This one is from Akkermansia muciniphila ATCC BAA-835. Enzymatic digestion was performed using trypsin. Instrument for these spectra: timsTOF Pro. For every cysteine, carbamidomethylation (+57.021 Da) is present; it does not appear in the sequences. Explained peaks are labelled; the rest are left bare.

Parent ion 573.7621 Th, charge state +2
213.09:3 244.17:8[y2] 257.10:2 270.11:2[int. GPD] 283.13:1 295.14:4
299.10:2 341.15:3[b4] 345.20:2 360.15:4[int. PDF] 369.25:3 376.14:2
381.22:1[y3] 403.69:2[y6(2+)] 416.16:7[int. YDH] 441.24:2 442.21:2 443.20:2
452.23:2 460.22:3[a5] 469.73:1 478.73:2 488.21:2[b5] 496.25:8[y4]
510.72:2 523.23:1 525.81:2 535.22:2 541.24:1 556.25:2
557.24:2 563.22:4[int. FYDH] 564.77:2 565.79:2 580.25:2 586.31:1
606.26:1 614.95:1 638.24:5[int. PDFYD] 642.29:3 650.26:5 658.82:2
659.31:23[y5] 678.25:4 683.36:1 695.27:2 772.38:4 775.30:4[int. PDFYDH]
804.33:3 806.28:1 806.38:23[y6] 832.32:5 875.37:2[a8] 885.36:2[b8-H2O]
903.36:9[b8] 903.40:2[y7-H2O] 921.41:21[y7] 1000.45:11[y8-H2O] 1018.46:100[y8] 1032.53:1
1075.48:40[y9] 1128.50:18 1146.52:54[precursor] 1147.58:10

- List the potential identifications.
  AGPDFYDHPK, firm

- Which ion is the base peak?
  It is y8 at m/z 1018.46: the last 8 residues (PDFYDHPK), charge 1+.